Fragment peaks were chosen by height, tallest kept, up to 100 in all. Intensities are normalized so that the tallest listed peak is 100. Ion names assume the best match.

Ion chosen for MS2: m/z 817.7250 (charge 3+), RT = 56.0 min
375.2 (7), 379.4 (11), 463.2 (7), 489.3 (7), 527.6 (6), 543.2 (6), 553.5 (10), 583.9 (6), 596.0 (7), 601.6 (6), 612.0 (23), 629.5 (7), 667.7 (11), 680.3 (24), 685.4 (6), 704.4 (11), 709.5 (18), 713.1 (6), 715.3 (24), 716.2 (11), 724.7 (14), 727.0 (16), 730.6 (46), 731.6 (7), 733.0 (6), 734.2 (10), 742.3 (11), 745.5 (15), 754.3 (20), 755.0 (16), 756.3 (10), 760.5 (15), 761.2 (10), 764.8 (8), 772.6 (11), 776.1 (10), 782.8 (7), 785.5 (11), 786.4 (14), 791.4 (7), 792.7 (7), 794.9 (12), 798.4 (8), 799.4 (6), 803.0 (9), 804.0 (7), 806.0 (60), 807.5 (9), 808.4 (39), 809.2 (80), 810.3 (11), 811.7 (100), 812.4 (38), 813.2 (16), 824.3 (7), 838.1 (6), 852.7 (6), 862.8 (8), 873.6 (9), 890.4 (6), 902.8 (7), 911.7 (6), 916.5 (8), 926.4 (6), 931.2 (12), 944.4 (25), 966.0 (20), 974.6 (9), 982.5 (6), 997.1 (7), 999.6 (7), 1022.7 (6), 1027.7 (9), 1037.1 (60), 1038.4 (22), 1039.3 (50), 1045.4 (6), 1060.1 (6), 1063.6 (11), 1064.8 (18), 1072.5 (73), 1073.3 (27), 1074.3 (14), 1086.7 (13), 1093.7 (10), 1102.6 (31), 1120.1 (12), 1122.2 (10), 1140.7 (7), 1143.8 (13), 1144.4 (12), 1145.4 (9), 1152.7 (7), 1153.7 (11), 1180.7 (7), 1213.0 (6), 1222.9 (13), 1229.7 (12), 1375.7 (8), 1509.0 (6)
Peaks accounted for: 379.4 y3 +MTK | 1229.7 y11 | 772.6 y14++ +TNV | 734.2 b7 | 612.0 b12++ | 685.4 b13++ +F | 742.3 b14++ +N | 916.5 b17++ +SNF | 966.0 b18++ +V | 1037.1 b20++ +AA | 1102.6 b21++ +M | 890.4 b9-H2O | 1093.7 b21-H2O++ | 811.7 parent-H2O+++
Top hit: NTVNSFASSTNVFNSNFVAAMTK (0.60)

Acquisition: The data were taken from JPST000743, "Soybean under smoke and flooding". The sample: organism: Glycine max. The proteins had been digested by trypsin. Source instrument: LTQ Orbitrap. MS2 resolution: low (0.5 m/z tolerance).